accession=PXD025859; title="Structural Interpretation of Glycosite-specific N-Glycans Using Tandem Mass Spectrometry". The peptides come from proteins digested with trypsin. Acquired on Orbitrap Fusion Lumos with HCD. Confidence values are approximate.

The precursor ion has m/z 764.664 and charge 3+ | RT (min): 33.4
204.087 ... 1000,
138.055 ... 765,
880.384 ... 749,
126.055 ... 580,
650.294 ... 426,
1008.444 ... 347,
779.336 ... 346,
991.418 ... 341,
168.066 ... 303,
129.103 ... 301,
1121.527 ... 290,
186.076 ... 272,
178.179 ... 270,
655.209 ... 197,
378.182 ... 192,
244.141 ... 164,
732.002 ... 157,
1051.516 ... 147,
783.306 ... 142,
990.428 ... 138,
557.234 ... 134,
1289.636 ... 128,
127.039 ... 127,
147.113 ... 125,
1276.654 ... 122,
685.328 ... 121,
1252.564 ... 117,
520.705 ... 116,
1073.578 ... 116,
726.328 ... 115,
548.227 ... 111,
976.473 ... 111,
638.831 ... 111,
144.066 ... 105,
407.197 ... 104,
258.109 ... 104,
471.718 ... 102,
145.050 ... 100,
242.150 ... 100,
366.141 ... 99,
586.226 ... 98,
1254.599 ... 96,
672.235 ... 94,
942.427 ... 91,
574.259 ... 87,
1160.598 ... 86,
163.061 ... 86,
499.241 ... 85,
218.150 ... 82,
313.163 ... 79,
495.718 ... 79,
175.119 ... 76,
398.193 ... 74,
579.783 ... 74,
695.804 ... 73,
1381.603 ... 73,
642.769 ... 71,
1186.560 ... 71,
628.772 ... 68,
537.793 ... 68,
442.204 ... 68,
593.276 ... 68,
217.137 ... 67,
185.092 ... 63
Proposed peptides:
1) RSS[+79.9663]EDKQEMLQTEGSQC[+57.0215]AK (85%)
2) RS[+79.9663]SEDKQEMLQTEGSQC[+57.0215]AK (10%)
The site of the modification is ambiguous.
Intensity explained: 50% | Cleavages seen: 14 of 18 | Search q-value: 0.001 | Protein match: V-type proton ATPase subunit H (Atp6v1h, Q8BVE3) | Residues: 57-75 | Measured neutral mass: 2290.970 Da | Order not fixed by the main ion series: R1-S2, S3-D5, S15-Q16
Annotated peaks, taking the likeliest candidate:
y1-H2O	129.103
y1	147.113
y2	218.150
LQ internal	242.150
b2	244.141
QE internal	258.109
b3-H3PO4	313.163
y3	378.182
b7-H3PO4^2+	407.197
b4-H3PO4	442.204
b8-H3PO4^2+	471.718
y9-H2O^2+	495.718
b8^2+	520.705
b5-H3PO4	557.234
b9^2+	586.226
y5	593.276
b10^2+	642.769
y6	650.294
b5	655.209
b6-H3PO4	685.328
p-H3PO4^3+	732.002
y7	779.336
b6	783.306
y8	880.384
b8-H3PO4	942.427
y9-H2O	990.428
y9-NH3	991.418
y9	1008.444
y10	1121.527
b10-H3PO4	1186.560
y11	1252.564
y12	1381.603